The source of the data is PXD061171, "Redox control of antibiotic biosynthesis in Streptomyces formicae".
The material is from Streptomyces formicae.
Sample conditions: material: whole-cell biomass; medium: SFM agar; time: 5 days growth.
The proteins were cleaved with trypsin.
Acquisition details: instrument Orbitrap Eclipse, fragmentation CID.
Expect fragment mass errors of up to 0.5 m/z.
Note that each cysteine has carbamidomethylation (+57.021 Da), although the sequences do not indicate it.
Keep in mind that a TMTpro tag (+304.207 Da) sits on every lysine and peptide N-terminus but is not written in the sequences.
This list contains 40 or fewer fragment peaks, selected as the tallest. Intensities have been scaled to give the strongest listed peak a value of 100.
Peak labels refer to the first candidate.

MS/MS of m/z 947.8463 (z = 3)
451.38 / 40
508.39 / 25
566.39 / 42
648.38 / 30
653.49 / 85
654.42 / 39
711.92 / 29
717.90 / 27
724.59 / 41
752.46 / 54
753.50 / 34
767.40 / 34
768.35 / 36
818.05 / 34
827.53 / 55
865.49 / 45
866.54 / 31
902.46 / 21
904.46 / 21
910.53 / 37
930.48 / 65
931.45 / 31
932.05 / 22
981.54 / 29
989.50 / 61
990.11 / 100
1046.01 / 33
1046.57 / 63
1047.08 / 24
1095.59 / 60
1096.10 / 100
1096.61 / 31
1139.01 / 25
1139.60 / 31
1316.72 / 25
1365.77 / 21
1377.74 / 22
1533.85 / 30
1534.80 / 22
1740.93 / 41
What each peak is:
| m/z | ion |
|---|---|
| 451.38 | y1 |
| 566.39 | y2 |
| 653.49 | y3 |
| 752.46 | y4 |
| 865.49 | y5 |
| 1533.85 | b11 |
| 767.40 | b11(2+) |
| 989.50 | b16(2+) |
| 1046.01 | b17(2+) |
| 1139.01 | b19(2+) |
| 930.48 | b15-18(2+) |
| 654.42 | y3 13C |
| 753.50 | y4 13C |
| 866.54 | y5 13C |
| 1534.80 | b11 13C |
Likeliest peptide: SEWGLTWNAALETGGVLVSDK
Certainty: 0.90
Next best: n/a
Mods: only the fixed ones
Molecular formula: C116[13C]14H203N27[15N]4O39
Calculated monoisotopic mass: 2840.5206 Da
Explained intensity: 40%
Backbone bonds with an ion: 6 of 20
Observed mass: 2840.517 Da